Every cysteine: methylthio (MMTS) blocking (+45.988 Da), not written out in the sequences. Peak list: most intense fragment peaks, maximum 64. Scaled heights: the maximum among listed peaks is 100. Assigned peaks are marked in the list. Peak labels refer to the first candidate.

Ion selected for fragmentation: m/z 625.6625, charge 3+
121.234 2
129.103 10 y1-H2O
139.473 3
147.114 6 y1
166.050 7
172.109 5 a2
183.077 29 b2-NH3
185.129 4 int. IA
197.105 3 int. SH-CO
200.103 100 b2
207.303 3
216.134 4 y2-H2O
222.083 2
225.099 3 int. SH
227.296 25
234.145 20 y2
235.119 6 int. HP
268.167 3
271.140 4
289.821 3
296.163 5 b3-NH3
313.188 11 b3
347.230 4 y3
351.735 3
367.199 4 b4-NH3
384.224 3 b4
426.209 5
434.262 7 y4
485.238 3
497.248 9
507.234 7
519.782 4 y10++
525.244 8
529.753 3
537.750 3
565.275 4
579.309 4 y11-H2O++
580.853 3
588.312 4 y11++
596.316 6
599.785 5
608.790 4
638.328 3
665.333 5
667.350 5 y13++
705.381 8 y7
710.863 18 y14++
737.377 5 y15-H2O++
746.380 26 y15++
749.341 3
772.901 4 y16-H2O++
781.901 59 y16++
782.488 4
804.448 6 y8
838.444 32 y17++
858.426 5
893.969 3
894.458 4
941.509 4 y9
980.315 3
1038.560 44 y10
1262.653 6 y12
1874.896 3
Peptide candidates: {"AQIAASASHPHVAAESLSK": "very high"}
Mods: none | Formula: C80H131N25O27 | Precursor error: +0.6 ppm | Share of listed intensity explained: 76% | Bonds covered: 15 of 18 | Observed mass: 1873.966 Da

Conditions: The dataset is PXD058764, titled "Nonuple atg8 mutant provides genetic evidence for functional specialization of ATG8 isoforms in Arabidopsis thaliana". Species: Arabidopsis thaliana. Sample conditions: strain: Col-0; material: seedlings, 7-day-old; extract: streptavidin pull-down of biotinylated proteins, on-bead trypsin digest. Digestion enzyme: trypsin. Fragmentation: HCD; instrument: Orbitrap Exploris 480.